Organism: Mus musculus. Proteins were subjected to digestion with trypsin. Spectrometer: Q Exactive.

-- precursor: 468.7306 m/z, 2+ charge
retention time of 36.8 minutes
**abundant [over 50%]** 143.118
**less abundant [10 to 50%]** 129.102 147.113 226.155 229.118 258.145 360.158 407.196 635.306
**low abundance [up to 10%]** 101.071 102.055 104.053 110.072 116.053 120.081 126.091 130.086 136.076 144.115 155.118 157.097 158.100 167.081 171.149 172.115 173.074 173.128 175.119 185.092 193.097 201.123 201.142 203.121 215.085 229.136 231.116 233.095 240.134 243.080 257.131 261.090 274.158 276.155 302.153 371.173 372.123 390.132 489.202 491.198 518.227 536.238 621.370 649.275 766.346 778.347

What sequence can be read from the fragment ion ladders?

The precursor's neutral mass is 935.447 Da, given m/z 468.7306 and charge 2+.

The y-ion series, read from the C-terminus, with a start of 19.018 (water plus a proton):
y1 147.113: +128.095 = K
y2 276.155: +129.042 = E
y3 407.196: +131.041 = M
y4 536.238: +129.042 = E
y5 635.306: +99.068 = V
y6 766.346: +131.040 = M
MH+ - last y ion: 170.11 = L/I with the terminal +57.02

The assignment is (cam)-LMVEMEK, and calculation gives its mass as 935.446 Da. These steps cannot tell L from I.

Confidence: 90%
Labelled peaks:
immonium E 102.06
immonium M 104.05
y1-H2O+ 129.10
y1-NH3+ 130.09
a1+ 143.12
y1+ 147.11
internal VE-CO 201.12
internal MV-CO 203.12
internal VE 229.12
internal MV 231.12
internal EM-CO 233.10
internal EM-H2O 243.08
y2-H2O+ 258.15
internal EM 261.09
a2+ 274.16
y2+ 276.16
b2+ 302.15
internal MVE 360.16
internal EME-H2O 372.12
internal EME 390.13
y3+ 407.20
internal VEME 489.20
internal MVEM 491.20
y4-H2O+ 518.23
y4+ 536.24
y5+ 635.31
y6+ 766.35